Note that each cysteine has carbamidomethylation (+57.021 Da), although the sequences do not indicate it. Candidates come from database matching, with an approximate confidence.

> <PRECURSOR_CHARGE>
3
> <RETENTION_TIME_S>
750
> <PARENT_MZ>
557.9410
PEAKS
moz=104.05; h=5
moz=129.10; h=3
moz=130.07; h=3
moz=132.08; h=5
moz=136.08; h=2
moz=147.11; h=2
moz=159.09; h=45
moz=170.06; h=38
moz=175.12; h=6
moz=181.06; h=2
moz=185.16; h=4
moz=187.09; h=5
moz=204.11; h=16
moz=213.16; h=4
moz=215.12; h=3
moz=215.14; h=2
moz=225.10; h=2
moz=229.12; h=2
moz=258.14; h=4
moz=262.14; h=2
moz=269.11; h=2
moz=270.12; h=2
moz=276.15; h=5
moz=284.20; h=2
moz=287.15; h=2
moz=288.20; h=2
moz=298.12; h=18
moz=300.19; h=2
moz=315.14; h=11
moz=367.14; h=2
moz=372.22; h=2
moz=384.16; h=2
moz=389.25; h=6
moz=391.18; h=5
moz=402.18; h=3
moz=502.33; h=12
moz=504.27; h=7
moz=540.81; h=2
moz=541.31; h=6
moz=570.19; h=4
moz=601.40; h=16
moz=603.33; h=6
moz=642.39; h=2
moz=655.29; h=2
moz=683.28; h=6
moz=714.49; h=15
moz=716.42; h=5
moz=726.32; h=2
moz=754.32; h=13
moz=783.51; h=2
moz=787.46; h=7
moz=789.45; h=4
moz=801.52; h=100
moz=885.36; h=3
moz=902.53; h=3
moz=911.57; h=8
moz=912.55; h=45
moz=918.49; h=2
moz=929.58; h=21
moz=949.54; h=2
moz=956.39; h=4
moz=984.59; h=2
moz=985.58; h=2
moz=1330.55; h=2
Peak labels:
mz,ion
147.11,y(1)
276.15,y(2)
391.18,y(3)
504.27,y(4)
603.33,y(5)
716.42,y(6)
787.46,y(7)
918.49,y(8)
269.11,b(2)
570.19,b(5)
683.28,b(6)
754.32,b(7)
885.36,b(8)
956.39,b(9)
129.10,y(1)-H2O
258.14,y(2)-H2O
187.09,y(3)-H2O++
655.29,a(6)
726.32,a(7)
104.05,imm M
Proposed peptide: MHEGDLAMALVLDEK (confident, 99%)
Chemical formula: C71H118N18O24S2
Monoisotopic mass: 1670.8008 Da
Error: +0.2 ppm
Intensity explained: 18%
Precursor neutral mass: 1670.801 Da
Stretches of unproven order: M1-H2, E3-D5

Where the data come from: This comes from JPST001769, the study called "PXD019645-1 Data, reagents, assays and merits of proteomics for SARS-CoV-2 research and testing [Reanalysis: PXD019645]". The protease here was trypsin. Data were collected on Orbitrap Fusion Lumos.